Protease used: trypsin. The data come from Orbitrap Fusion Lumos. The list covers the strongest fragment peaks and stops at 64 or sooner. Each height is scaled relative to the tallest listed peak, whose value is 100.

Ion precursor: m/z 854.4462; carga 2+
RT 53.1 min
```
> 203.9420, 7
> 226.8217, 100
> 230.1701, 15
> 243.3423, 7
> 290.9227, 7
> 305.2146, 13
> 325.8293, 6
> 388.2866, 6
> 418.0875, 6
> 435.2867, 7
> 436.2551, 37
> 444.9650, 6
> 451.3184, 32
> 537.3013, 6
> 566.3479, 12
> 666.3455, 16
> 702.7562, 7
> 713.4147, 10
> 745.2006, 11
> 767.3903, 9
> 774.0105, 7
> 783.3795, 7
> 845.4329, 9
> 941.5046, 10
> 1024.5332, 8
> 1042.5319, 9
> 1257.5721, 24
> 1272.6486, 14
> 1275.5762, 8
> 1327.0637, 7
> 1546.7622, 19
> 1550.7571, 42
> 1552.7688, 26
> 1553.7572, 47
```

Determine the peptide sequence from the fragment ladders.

For the precursor at m/z 854.4462 in charge state 2+, the neutral mass is 1706.878 Da.

From a start of water plus a proton (19.018), the y ions read from the C-terminal end:
y1 451.3184: +432.3006 = K(+304.21)
y2 566.3479: +115.0295 = D
y3 713.4147: +147.0668 = F
y? 941.5046: +228.0899 = a gap consistent with M + P, or N + N
y? 1272.6486: +331.1440 = a gap (residues unknown)
Final y -> MH+: 435.24 = M with the terminal +304.21

With a proton (1.007) as the starting point, the b ladder from the N-terminus reads:
b1 436.2551: +435.2478 = M with the terminal +304.21
b2 537.3013: +101.0462 = T
b3 666.3455: +129.0442 = E
b4 767.3903: +101.0448 = T
b? 1257.5721: +490.1818 = a gap (residues unknown)
End of the b ladder to MH+ - H2O: 432.30 = K(+304.21)

Combined: [TMTpro]-MTET[228.0899]FDK[TMTpro]. These steps give only the mass of each gap.

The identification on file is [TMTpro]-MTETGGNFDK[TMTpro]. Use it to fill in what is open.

Gap 228.0899 -> GGN (228.086)
Total: 1706.879 Da calculated, 1706.878 Da from the precursor.

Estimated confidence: secure, 99%
Peak labels:
| m/z | ion |
|---|---|
| 305.2146 | whole tag |
| 436.2551 | b1 |
| 451.3184 | y1 |
| 537.3013 | b2 |
| 566.3479 | y2 |
| 666.3455 | b3 |
| 713.4147 | y3 |
| 767.3903 | b4 |
| 845.4329 | precursor-18^2+ |
| 941.5046 | y6 |
| 1024.5332 | y7-18 |
| 1042.5319 | y7 |
| 1257.5721 | b9 |
| 1272.6486 | y9 |